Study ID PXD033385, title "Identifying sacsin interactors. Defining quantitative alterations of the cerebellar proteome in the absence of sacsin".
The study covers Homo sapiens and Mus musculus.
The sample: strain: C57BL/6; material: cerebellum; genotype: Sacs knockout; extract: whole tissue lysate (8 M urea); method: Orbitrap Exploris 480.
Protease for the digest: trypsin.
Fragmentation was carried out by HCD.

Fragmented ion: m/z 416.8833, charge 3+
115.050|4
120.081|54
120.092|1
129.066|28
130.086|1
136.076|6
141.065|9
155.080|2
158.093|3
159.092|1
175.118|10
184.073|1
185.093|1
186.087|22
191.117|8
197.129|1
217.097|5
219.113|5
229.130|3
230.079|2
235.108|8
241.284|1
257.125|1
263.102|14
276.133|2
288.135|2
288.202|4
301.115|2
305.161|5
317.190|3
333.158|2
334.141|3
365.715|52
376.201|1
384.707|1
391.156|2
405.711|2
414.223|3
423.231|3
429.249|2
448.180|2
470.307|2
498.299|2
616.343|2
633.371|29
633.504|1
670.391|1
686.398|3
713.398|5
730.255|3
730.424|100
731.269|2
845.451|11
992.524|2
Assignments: 175.118 is y1 +R, 470.307 is y4 +T[Dehydrated]LV, 633.371 is y5 +Y, 317.190 is y5++, 730.424 is y6 +P, 365.715 is y6++, 845.451 is y7 +D, 423.231 is y7++, 992.524 is y8 +F, 129.066 is b2 +AG, 186.087 is b3 +G, 257.125 is b4 +A, 616.343 is y5-NH3, 713.398 is y6-NH3, 414.223 is y7-H2O++, 158.093 is a3, 229.130 is a4, 115.050 is int GG, 191.117 is int AF-CO, 197.129 is int T[Dehydrated]L, 219.113 is int AF, 235.108 is int FD-CO, 263.102 is int FD, 276.133 is int GAF, 333.158 is int GGAF, 334.141 is int AFD, 120.081 is imm(F), 136.076 is imm(Y)
Candidate: AGGAFDPYT[Dehydrated]LVR
Est. probability: 0.85
PTMs: dehydration on T9; Molecular formula: C58H85N15O16; Share of listed intensity explained: 86%; Cleavages seen: 8 of 11; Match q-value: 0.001; Measured neutral mass: 1247.628 Da